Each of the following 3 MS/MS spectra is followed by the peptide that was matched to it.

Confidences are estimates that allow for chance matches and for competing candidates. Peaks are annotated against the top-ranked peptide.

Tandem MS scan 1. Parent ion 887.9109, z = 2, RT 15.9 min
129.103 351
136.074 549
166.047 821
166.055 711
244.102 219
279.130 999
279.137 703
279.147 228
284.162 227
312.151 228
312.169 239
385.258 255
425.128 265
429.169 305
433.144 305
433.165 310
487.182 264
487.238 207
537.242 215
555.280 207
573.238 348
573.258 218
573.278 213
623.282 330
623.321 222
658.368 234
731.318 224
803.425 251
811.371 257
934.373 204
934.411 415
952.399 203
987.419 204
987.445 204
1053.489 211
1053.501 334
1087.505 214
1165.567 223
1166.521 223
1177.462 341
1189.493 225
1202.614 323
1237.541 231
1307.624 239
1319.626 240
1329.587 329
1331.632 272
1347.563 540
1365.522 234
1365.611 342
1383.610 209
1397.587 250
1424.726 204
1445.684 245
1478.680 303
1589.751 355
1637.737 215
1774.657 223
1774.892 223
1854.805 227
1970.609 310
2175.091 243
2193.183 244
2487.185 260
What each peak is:
166.055  y1
279.137  y2
573.258  b5
952.399  b8
1383.610  b12
1478.680  b13-H2O
Ranked matches:
1. DTLNEESYKDSTLIM[Oxidation] - highly likely

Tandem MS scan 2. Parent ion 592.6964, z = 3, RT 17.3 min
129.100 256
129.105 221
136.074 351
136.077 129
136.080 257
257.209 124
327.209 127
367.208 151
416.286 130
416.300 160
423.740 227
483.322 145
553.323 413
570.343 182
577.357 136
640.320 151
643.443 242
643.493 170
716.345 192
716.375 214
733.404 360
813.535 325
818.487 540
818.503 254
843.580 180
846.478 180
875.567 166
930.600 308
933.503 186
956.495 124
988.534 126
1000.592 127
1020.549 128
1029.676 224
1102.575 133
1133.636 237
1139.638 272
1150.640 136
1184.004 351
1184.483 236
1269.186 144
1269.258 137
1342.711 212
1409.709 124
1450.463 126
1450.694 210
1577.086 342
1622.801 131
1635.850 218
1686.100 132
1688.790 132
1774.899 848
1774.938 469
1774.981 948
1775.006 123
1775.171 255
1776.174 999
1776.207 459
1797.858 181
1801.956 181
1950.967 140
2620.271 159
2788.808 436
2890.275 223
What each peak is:
136.077  Y immonium
367.208  b6++
416.286  y4
423.740  b7++
570.343  b5
643.443  y6
716.375  b6-NH3
733.404  b6
818.487  a7
843.580  y8
846.478  b7
930.600  y9
933.503  b8
1020.549  b9
1133.636  b10
Ranked matches:
1. KGRLDYLSSLKVKGLV - highly likely

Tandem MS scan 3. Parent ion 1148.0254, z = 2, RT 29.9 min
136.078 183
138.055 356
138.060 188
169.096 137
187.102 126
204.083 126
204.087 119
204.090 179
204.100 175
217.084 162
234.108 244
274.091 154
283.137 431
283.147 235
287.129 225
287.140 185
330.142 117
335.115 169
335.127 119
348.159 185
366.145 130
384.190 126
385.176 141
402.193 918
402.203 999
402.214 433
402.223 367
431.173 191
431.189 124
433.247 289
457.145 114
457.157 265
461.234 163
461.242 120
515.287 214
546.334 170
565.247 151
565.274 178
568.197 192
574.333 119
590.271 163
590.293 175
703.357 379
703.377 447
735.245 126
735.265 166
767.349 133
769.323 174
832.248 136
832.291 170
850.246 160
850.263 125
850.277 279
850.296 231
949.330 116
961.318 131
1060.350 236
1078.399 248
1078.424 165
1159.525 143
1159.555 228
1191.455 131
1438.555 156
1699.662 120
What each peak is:
136.078  Y immonium
217.084  y2-NH3
234.108  y2
287.140  y3-H2O
348.159  internal PSY
384.190  y4-H2O
385.176  y4-NH3
402.203  y4
433.247  a4
457.157  internal PEDD
461.242  b4
515.287  y5
546.334  a5
574.333  b5
703.357  b6
1159.525  b10
Ranked matches:
1. IPSYIEPEDDYDDVEIPANT - highly likely

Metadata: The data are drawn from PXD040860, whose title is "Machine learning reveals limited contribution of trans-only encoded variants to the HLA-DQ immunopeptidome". organism=Homo sapiens. Sample details: run type: fraction series; strain: IHW09004; material: HLA-homozygous B lymphoblastoid cells; medium: RPMI with 15% fetal bovine serum and sodium pyruvate; extract: HLA-DQ-bound peptides (SPVL3 antibody affinity eluate); fraction: RP-HPLC fraction 22. Undigested sample; no protease applied. Analysis was carried out on TripleTOF 5600.